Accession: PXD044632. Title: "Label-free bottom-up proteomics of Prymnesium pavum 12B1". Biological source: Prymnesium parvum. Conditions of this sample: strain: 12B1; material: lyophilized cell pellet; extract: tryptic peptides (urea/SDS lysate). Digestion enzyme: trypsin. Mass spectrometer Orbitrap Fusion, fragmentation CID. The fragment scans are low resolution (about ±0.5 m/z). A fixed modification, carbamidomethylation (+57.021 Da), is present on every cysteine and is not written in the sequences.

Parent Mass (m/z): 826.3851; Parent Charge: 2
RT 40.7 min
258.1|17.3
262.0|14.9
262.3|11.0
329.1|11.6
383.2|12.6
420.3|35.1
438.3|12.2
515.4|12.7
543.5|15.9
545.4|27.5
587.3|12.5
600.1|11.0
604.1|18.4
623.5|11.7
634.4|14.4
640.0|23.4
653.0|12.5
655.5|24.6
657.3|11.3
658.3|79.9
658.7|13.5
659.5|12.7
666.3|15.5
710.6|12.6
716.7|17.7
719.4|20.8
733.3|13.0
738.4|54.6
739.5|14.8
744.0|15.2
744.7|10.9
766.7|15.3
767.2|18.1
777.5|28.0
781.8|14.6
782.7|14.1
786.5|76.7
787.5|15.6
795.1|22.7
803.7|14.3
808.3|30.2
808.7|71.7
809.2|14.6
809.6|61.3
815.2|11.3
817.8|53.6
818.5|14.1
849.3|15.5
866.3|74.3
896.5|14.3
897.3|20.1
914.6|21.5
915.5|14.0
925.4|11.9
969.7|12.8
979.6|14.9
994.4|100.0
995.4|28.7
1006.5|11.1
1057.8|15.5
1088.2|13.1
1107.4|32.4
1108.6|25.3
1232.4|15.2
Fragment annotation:
994.4 → y9
658.3 → b6
786.5 → b7
866.3 → y8
738.4 → y7
817.8 → parent-18^2
420.3 → y4
1107.4 → y10
995.4 → y9 iso1
545.4 → b5
1108.6 → y10 iso1
914.6 → b8
787.5 → b7 iso1
849.3 → y8-17
1232.4 → b11
262.0 → y2
739.5 → y7 iso1
896.5 → b8-18
915.5 → b8 iso1
Match: SSEQLLQQGNM(+15.99)SASR, probability 99%
Elemental formula: C64H110N22O27S
Precursor error: -4.5 ppm
Intensity explained: 47%
Bond coverage: 6 of 14
From protein: Uncharacterized protein (AB1Y20_018492, A0AB34JQ29)
Protein positions: 489-503
Taxon: Prymnesium parvum
Neutral mass: 1650.756 Da
Order not fixed by the main ion series: S1-L5, G9-M11, S12-A13, S14-R15